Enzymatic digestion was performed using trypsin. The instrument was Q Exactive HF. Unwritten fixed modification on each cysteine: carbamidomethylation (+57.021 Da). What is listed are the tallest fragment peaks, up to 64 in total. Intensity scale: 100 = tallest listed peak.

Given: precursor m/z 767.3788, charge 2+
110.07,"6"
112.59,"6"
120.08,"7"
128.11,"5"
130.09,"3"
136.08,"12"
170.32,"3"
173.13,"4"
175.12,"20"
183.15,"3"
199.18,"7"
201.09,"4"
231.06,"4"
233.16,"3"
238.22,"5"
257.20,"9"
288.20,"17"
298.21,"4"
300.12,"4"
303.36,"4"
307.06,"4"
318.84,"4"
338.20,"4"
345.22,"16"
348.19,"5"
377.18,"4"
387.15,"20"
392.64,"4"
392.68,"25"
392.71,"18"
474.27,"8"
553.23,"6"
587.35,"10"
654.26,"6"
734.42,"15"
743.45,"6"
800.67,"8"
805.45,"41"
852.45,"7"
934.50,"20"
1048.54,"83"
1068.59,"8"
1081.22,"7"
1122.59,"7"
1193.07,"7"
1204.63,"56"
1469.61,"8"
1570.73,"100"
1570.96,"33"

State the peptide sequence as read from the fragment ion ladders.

The precursor appears at m/z 767.3788 with charge 2+; its neutral mass is 1532.743 Da.

y series, C-terminal residue first, counted from water plus a proton (19.018):
y1 175.12: +156.10 = R
y3 345.22: +170.10 = a gap that fits A + V, or G + L/I (order open)
y4 474.27: +129.05 = E
y5 587.35: +113.08 = L/I
y6 734.42: +147.07 = F
y7 805.45: +71.03 = A
y8 934.50: +129.05 = E
y9 1048.54: +114.04 = N
y? 1204.63: +156.09 = a gap that fits R, or G + V (order open)
MH+ minus the last y ion: 329.12 = an unassigned stretch

b ladder from the N-terminus, baseline proton = 1.007:
b2 231.06: +230.05 = a gap consistent with D + D
b? 387.15: +156.09 = a gap that fits R, or G + V (order open)

Between the cleavages of b 231.06 and y 1204.63, by the precursor mass: 99.07 = V
Between the cleavages of b 387.15 and y 1204.63, by the precursor mass: 57.02 = G
Between the cleavages of b 387.15 and y 1048.54, by the precursor mass: 99.07 = V

So far the sequence reads {230.05}VGVNEAFLE{170.10}R, with masses in place of the unread parts. L is written for L/I.

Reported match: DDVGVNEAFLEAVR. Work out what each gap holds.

230.05 Da is DD, whose residues add up to 230.054.
170.10 Da is AV, whose residues add up to 170.106.
The whole peptide comes to 1532.747 Da, against 1532.743 measured.

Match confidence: high, 99%
What each peak is: 120.08 (Imm-F), 175.12 (y1), 201.09 (internal-EA), 231.06 (b2), 345.22 (y3), 387.15 (b4), 474.27 (y4), 587.35 (y5), 734.42 (y6), 805.45 (y7), 934.50 (y8), 1048.54 (y9), 1204.63 (y11)